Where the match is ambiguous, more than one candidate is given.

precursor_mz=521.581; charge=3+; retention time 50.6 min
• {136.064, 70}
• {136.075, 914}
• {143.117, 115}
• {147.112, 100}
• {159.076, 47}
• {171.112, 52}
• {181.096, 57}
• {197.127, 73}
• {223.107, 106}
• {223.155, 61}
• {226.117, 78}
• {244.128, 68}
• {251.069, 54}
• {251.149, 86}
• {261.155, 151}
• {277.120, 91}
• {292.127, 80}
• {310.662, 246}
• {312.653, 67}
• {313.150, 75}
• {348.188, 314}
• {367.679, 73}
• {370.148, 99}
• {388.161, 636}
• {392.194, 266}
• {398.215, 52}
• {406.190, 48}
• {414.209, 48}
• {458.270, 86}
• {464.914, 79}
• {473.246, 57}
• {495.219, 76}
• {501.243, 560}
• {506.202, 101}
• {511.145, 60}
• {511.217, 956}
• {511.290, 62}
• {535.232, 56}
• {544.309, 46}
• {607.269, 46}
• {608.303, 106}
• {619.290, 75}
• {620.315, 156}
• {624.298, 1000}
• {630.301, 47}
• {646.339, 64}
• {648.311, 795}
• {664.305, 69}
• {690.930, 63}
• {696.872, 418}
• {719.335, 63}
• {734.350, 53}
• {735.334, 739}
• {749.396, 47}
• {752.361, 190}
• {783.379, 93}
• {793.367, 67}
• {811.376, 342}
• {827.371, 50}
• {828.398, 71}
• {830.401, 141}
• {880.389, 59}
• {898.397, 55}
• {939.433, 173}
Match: SYHIFYQIM[Dioxidation]SNK
Posterior probability: 90%
Modified residues: dioxidation on M9
Elemental formula: C71H103N17O21S
Calculated mass: 1561.7235 Da
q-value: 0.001
Order taken from the database: S1-H3
Annotation:
624.298 y5
511.217 y4
136.075 immonium Y
648.311 b5
735.334 y6-NH3
388.161 b3
501.243 b4
811.376 b6
348.188 y3
752.361 y6
939.433 b7
620.315 a5
261.155 y2
223.107 a2
147.112 y1
370.148 b3-H2O
783.379 a6
277.120 internal IM[Dioxidation]
251.149 internal HI
292.127 internal YQ
367.679 y6-H2O(2+)
244.128 y2-NH3
312.653 y5(2+)
793.367 b6-H2O
223.155 internal HI-CO
473.246 a4
898.397 y7-NH3
251.069 internal M[Dioxidation]S
734.350 y6-H2O
398.215 internal HIF
406.190 b6(2+)
630.301 b5-H2O
607.269 y5-NH3

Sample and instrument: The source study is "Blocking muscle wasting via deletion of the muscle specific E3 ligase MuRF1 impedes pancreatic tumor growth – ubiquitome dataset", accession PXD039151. The specimen is from Mus musculus. Experimental condition: material: tibialis anterior muscle (pooled); extract: diGly (K-ε-GG) ubiquitin remnant peptide enrichment. Proteins were proteolysed with trypsin. Spectra were recorded on Orbitrap Fusion Lumos using HCD fragmentation.